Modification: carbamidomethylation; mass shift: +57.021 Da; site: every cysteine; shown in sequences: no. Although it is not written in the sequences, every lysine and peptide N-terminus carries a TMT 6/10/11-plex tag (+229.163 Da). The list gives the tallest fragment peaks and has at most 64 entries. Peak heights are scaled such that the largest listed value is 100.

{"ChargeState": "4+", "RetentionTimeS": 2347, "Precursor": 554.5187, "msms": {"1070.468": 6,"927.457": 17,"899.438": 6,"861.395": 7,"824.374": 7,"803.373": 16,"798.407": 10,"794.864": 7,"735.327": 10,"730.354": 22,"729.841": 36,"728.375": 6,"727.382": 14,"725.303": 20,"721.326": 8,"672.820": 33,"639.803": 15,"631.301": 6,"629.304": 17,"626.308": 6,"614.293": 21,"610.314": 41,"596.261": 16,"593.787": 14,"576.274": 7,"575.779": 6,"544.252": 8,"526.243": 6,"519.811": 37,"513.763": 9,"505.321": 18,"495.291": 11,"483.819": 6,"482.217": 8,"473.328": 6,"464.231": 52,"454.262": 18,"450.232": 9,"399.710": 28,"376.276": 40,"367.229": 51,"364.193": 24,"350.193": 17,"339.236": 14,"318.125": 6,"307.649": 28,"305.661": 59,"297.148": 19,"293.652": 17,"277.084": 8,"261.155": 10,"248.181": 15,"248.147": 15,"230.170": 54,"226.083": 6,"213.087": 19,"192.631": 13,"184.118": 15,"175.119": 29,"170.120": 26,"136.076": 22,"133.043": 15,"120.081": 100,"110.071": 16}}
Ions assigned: no assignments
Proposed sequence: not identified

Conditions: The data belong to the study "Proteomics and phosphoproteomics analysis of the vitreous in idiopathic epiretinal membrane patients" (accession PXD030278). The sample was sourced from Homo sapiens. The study characterizes the vitreous proteome and phosphoproteome of patients with idiopathic epiretinal membrane, compared with patients with idiopathic macular hole as controls, to find fibrosis-related biomarkers and therapeutic targets. Samples were TMT-labelled and pooled, with parallel reaction monitoring used for verification. The sample: material: vitreous humor. The digesting enzyme was trypsin. Mass spectrometer Orbitrap Exploris 480, fragmentation HCD.